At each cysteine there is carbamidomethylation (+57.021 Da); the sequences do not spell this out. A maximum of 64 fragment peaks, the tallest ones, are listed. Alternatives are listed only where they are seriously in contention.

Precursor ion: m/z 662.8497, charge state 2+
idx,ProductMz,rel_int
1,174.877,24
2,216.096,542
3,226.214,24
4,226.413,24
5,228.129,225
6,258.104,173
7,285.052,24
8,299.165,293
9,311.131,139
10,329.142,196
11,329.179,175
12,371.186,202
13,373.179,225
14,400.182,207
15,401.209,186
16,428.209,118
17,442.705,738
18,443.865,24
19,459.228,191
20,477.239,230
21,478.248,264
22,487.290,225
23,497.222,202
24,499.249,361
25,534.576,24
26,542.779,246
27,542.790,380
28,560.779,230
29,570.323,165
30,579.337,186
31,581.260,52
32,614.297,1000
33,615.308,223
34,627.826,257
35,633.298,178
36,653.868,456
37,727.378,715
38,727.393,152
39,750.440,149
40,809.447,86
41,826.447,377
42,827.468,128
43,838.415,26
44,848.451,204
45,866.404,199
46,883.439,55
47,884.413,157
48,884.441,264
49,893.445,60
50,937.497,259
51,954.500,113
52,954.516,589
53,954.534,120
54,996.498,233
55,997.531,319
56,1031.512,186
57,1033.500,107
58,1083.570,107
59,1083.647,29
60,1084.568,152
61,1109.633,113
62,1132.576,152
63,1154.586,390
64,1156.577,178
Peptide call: AVAEQVLHSQSR (prob. 0.99)
Modified residues: none
Molecular formula: C55H93N19O19
Theoretical neutral mass: 1323.6895 Da
Explained intensity: 38%
Bond coverage: 6 of 11
Observed mass: 1323.685 Da
Explained peaks: 311.131: int(AEQ-H2O), 329.142: int(AEQ), 371.186: b4+, 373.179: y3-NH3+, 428.209: int(VAEQ), 459.228: y4-H2O+, 477.239: y4+, 499.249: b5+, 614.297: y5+, 727.378: y6+, 826.447: y7+, 848.451: b8+, 937.497: y8-NH3+, 954.516: y8+, 1132.576: b11-H2O+, 1154.586: y10+

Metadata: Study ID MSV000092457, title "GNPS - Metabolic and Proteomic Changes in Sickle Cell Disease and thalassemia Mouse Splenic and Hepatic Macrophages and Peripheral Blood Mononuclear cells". Sample: Mus musculus. Cleaved with trypsin. Data were collected on timsTOF Pro 2.